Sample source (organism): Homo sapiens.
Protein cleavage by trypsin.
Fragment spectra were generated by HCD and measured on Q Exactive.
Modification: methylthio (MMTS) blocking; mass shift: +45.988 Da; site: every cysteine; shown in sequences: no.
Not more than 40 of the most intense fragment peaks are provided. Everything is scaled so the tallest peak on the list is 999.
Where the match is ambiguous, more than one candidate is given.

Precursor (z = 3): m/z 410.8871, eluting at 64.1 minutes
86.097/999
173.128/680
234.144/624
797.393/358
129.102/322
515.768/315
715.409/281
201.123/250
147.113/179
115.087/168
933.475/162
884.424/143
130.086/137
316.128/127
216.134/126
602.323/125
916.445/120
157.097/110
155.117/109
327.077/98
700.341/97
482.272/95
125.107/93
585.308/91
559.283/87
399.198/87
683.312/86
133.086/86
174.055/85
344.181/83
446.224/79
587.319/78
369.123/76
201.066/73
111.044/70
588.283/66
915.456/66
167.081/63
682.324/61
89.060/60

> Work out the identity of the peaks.
y1: 147.11
y2: 234.14
y4: 446.22
y5: 602.32
y6: 715.41
y7: 933.48
y8^2: 515.77
y8^3: 344.18
y9^2: 559.28
b2: 201.12
y1-H2O: 129.10
y1-NH3: 130.09
y2-H2O: 216.13
y7-NH3: 916.45
a2: 173.13
int(PW(+31.99)): 316.13
int(IRPD): 482.27
int(PW(+31.99)IRPD): 797.39
Imm-L/I: 86.10

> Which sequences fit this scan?
- LSPW(+31.99)IRPDSK (confidence 0.90)